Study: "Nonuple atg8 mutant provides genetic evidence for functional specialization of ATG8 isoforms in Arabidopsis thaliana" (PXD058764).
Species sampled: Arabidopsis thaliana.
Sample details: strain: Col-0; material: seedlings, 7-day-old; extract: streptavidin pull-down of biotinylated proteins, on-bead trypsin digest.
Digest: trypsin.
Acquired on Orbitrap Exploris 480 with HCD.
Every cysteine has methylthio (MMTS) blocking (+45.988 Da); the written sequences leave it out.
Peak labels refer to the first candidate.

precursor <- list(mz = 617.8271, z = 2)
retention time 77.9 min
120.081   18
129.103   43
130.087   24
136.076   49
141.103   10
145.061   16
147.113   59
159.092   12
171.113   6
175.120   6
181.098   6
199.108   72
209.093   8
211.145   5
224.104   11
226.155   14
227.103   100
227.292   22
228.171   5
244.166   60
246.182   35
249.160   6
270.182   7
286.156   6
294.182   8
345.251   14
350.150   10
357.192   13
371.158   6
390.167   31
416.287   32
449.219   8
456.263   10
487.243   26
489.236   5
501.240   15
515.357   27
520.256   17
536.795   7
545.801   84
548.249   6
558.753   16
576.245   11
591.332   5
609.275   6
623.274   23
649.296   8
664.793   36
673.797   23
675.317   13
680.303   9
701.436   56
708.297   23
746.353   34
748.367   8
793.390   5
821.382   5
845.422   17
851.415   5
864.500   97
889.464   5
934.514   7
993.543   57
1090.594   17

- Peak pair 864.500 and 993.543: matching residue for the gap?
  A difference of 129.043 is observed; it matches glutamate (E), residue mass 129.043.

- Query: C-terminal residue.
  K (lysine).

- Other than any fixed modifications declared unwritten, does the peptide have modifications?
  No, nothing to report.

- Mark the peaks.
  y1 at 147.113, y2 at 246.182, y3 at 345.251, y4 at 416.287, y5 at 515.357, y6 at 701.436, y7 at 864.500, y8 at 993.543, y9 at 1090.594, y9²⁺ at 545.801, b2 at 145.061, b4 at 371.158, y1-H2O at 129.103, y1-NH3 at 130.087, y2-H2O at 228.171, y9-H2O²⁺ at 536.795, b3-H2O at 224.104, internal VA at 171.113, internal PE-CO at 199.108, internal PE-H2O at 209.093, internal PE at 227.103, internal VAV at 270.182, internal WV at 286.156, internal YW at 350.150, internal WVA at 357.192, internal PEY at 390.167, internal YWV at 449.219, internal WVAV at 456.263, internal YWVA at 520.256, internal PEYW at 576.245, internal PEYWV at 675.317, internal PEYWVA at 746.353, immonium Y at 136.076, immonium W at 159.092

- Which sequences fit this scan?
  GSPEYWVAVVK - 0.99

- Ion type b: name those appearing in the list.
  b2 and b4.

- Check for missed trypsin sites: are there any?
  Count: 0.

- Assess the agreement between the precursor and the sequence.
  That is an error of +0.2 ppm, since the calculated m/z is 617.8270.